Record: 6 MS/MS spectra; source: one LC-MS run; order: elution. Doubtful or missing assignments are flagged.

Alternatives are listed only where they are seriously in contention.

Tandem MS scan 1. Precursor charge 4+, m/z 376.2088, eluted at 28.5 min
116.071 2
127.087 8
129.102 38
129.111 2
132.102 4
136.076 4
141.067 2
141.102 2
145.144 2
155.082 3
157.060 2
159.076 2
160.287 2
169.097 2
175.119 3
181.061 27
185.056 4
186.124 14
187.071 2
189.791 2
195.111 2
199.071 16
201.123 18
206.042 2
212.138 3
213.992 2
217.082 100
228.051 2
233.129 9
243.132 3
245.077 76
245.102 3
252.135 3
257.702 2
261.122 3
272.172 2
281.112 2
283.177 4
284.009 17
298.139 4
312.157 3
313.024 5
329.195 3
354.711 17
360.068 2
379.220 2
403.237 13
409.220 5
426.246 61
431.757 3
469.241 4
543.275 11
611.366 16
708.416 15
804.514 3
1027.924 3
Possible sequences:
- DLKGEPGPPGKPGPR | high
Mods: none | Formula: C66H108N20O20 | Explained intensity: 31% | Neutral mass: 1500.806 Da | Residues the ladder does not order: D1-E5, P6-G7, G10-K11
Peak identities:
- y4, 426.25
- a2, 201.12
- y7++, 354.71
- y6, 611.37
- y7, 708.42
- y8++, 403.24
- b5, 543.28
- y4-NH3, 409.22
- int PGK, 283.18
- y3, 329.20
- y1, 175.12
- b6-NH3++, 312.16
- int PGP, 252.14
- y2, 272.17

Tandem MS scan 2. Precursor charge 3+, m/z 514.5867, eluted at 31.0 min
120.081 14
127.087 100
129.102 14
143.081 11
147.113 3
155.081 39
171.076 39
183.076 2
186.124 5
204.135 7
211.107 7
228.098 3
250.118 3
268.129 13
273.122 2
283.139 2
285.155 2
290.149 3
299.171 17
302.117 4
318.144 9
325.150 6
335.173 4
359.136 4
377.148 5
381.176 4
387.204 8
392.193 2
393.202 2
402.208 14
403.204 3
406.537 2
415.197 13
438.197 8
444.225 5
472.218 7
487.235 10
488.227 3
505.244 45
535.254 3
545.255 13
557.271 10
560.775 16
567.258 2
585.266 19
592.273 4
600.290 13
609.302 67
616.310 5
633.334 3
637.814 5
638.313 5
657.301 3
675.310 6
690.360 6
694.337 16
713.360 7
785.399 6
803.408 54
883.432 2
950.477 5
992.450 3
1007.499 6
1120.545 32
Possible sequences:
- GPLGPLGFGPSGVDGSAG | low
Neutral mass: 1540.738 Da
Peak identities:
- a2, 127.09
- b2, 155.08
- y13, 1120.55
- imm. F, 120.08
- y4-H2O, 273.12

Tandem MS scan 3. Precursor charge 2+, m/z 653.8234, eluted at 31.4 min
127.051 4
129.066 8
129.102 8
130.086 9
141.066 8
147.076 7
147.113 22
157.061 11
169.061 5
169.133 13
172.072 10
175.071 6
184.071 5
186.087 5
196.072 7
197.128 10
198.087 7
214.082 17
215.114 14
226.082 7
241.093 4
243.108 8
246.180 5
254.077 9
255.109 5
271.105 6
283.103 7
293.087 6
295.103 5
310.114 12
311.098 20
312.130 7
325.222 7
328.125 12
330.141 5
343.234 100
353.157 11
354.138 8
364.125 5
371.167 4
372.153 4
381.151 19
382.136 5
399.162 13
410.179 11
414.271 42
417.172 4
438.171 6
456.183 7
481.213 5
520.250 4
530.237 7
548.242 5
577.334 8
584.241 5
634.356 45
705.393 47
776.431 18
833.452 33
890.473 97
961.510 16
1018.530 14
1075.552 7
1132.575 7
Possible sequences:
- SSGGGAGGAAGYAPVK | high
Mods: none | Formula: C55H87N17O20 | Explained intensity: 73% | Neutral mass: 1305.632 Da | Residues the ladder does not order: none
Peak identities:
- y3, 343.23
- y10, 890.47
- y7, 705.39
- y6, 634.36
- y4, 414.27
- y9, 833.45
- y1, 147.11
- y8, 776.43
- b3-H2O, 214.08
- y11, 961.51
- y12, 1018.53
- b6-H2O, 399.16
- int PV-CO, 169.13
- b5-H2O, 328.13
- b2-H2O, 157.06
- int PV, 197.13
- int GGG, 172.07
- y1-NH3, 130.09
- y5, 577.33
- y1-H2O, 129.10
- int GGGA, 243.11
- int GA, 129.07
- y14, 1132.58
- y13, 1075.55
- y3-H2O, 325.22
- b7-H2O, 456.18
- a2, 147.08
- b4-H2O, 271.11
- b2, 175.07
- y2, 246.18
- int GGA, 186.09
- b9-H2O, 584.24
- b6, 417.17

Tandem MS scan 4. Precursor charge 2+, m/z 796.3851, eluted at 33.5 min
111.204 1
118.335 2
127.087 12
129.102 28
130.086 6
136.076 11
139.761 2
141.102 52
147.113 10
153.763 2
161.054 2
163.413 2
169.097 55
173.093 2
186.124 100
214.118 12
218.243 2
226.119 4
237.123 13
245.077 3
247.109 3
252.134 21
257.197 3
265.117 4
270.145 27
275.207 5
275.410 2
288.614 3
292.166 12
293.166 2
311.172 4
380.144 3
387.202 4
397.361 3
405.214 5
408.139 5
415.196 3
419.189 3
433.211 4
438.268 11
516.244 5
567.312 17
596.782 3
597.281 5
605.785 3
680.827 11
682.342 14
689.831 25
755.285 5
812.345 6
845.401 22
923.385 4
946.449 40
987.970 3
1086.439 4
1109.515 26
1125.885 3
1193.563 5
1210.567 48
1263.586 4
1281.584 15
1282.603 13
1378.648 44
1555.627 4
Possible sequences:
- NVPATYTYDEYKK | high
Mods: none | Formula: C73H106N16O24 | Explained intensity: 87% | Neutral mass: 1590.756 Da | Residues the ladder does not order: N1-V2
Peak identities:
- a2, 186.12
- int PA, 169.10
- int PA-CO, 141.10
- y9, 1210.57
- y11, 1378.65
- y7, 946.45
- y1-H2O, 129.10
- int PAT, 270.15
- y8, 1109.52
- y11++, 689.83
- y6, 845.40
- int PAT-H2O, 252.13
- y4, 567.31
- y10, 1281.58
- y5, 682.34
- int TY-CO, 237.12
- b2, 214.12
- int YK, 292.17
- imm. Y, 136.08
- y11-H2O++, 680.83
- y3, 438.27
- y1, 147.11
- y1-NH3, 130.09
- int YDE, 408.14
- y2, 275.21
- y9-H2O++ iso1, 597.28
- int TY, 265.12
- b3, 311.17
- y10-H2O, 1263.59
- int PATY, 433.21
- y9-H2O++, 596.78
- int DE, 245.08
- int TYD, 380.14
- int TY-H2O, 247.11
- y2-H2O, 257.20
- y9++, 605.79
- b3-H2O, 293.17
- int AT, 173.09

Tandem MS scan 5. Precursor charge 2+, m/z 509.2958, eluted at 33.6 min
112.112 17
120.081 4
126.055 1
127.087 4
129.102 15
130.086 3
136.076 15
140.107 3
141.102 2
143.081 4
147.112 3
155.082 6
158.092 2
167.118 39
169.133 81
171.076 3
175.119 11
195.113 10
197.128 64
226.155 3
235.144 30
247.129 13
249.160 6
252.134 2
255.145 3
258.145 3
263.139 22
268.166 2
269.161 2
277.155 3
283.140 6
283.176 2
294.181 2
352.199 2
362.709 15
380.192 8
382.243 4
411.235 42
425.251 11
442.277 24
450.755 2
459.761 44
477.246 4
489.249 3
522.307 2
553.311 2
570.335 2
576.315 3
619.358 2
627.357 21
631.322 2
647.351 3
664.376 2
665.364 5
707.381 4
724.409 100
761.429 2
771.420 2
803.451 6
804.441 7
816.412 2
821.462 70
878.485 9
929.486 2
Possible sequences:
- (+42.01)-PGPPGKPGIR | low
- (+42.01)-PGPPGPKGIR | very low
Neutral mass: 1016.577 Da
Peak identities under the best match:
- y4, 442.28
- y1, 175.12
- y4-NH3, 425.25
- b6, 576.32
- y1-NH3, 158.09

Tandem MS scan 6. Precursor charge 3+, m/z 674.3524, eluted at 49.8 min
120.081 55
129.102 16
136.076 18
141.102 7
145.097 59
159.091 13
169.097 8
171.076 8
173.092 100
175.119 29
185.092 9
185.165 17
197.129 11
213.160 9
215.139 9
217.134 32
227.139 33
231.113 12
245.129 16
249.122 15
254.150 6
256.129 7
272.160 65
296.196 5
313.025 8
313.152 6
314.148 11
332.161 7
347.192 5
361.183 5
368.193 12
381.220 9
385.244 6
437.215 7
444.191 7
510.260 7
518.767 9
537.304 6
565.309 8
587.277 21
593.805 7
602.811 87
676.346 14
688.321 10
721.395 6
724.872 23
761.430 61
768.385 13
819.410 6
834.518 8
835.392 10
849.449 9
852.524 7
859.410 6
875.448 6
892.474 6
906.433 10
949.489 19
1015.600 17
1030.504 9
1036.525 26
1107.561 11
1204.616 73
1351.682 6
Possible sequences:
- TAVLTSPFPASGMPVKFDR | fairly high
Mods: none | Formula: C92H145N23O26S | Explained intensity: 75% | Neutral mass: 2020.035 Da | Residues the ladder does not order: T1-A2, P14-V15, F17-D18
Peak identities:
- b2, 173.09
- y11++, 602.81
- y11, 1204.62
- b3, 272.16
- y6, 761.43
- a2, 145.10
- imm. F, 120.08
- int PF-CO, 217.13
- y1, 175.12
- y9, 1036.53
- y13++, 724.87
- y8, 949.49
- int VL-CO, 185.17
- int PF, 245.13
- y12++, 676.35
- y14++, 768.39
- y10, 1107.56
- int PV, 197.13
- int SPF-H2O, 314.15
- y9++, 518.77
- y6++, 381.22
- int LT, 215.14
- int VL, 213.16
- int SP, 185.09
- int PA, 169.10
- y4, 565.31
- int PA-CO, 141.10
- int PAS, 256.13
- y3, 437.22
- y11-H2O++, 593.81
- int PASGM, 444.19
- int SPF, 332.16
- y16++, 875.45
- y12, 1351.68
- b3-H2O, 254.15
- b4, 385.24
- y7, 892.47
- int PASG, 313.15

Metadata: Biological source: Homo sapiens. Fragmentation: HCD.